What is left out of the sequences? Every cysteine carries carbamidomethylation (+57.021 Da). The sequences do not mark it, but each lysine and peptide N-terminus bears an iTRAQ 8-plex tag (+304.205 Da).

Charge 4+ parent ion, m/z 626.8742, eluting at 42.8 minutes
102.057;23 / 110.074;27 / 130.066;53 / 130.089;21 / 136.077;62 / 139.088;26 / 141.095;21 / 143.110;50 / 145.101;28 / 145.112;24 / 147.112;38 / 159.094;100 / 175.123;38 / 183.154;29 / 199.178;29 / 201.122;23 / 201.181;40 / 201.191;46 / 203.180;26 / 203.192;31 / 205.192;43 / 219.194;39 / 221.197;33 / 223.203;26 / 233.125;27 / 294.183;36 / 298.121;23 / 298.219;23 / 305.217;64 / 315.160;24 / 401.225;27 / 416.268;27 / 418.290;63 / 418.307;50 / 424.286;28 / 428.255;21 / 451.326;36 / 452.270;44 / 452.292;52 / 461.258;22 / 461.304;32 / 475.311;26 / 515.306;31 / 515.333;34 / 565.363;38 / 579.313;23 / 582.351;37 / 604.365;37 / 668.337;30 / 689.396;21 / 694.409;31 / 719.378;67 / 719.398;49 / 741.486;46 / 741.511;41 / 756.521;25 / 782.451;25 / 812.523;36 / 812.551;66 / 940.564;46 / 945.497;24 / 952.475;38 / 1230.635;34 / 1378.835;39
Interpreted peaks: 416.268: y3+ +QIR, 515.333: y4+ +V, 741.486: y6+ +LL, 812.523: y7+ +A, 418.290: b1+ +L, 475.311: b2+ +G, 604.365: b3+ +E, 719.398: b4+ +D, 1378.835: b7+ +LNK, 102.057: E immonium, 159.094: W immonium
Proposed peptide: LGEDLNKWQALLVQIR, probability 99%
Modified residues: only the fixed ones
Theoretical neutral mass: 2503.4736 Da
Error: -2.4 ppm
Share of listed intensity explained: 21%
Backbone bonds with an ion: 9 of 15
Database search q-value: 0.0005
Protein match: AAA+ ATPase domain-containing protein (DYNC1H1, A0ABI7XU61)
Residues: 1072-1087
Precursor neutral mass: 2503.468 Da
Residues the ladder does not order: L5-K7, W8-Q9, Q14-R16

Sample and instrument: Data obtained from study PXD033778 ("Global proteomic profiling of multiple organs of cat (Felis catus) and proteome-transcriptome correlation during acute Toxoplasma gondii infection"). The analysed material came from Felis catus. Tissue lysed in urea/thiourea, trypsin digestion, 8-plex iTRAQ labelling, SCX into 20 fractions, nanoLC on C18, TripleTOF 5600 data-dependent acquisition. Sample conditions: time: 7 days post-infection. Protease: trypsin. What were the spectra measured on? TripleTOF 5600.